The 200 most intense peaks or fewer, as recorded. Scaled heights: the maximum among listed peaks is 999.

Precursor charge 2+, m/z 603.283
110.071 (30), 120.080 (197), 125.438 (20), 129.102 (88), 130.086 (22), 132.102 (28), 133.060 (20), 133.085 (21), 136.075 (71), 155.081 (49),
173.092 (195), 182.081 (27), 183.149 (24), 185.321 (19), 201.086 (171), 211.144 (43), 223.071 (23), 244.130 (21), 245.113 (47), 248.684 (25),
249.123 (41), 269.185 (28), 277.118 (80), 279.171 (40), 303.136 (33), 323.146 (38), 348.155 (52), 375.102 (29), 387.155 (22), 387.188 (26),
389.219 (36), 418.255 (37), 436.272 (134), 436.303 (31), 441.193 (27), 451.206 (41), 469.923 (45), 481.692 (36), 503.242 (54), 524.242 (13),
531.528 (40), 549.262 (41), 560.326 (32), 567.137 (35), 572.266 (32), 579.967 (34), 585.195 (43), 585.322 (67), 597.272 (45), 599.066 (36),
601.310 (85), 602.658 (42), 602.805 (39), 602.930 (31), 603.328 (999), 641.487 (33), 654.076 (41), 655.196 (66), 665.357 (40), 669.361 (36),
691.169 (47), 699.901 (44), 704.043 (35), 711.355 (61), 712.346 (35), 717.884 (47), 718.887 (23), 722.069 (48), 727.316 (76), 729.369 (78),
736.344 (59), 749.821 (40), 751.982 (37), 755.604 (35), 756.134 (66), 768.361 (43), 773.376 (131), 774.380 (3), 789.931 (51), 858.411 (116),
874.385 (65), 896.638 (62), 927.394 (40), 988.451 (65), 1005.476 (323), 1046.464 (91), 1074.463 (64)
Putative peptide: AEFEQGHQFL
Probability correct: 99%
Other possibilities: none
Modifications: none
Cleavages seen: 6 of 9
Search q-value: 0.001
Protein: Tripartite motif-containing protein 26 (TRIM26, Q12899)
Residues: 190-199
Taxon: Homo sapiens
Precursor neutral mass: 1204.551 Da
Residues the ladder does not order: A1-E2, G6-Q8
Peak assignments: [(110.071, "H immonium"), (120.080, "F immonium"), (132.102, "y1"), (173.092, "a2"), (201.086, "b2"), (279.171, "y2"), (323.146, "int QGH"), (348.155, "b3"), (389.219, "y3-H2O"), (451.206, "int QGHQ"), (503.242, "y8++"), (601.310, "y5"), (712.346, "y6-NH3"), (729.369, "y6"), (858.411, "y7"), (927.394, "b8"), (988.451, "y8-NH3"), (1005.476, "y8"), (1046.464, "a9"), (1074.463, "b9")]

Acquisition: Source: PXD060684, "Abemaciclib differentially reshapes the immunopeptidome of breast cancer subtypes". The specimen is from Homo sapiens. Protease digestion: not performed. These spectra were measured on LTQ FT.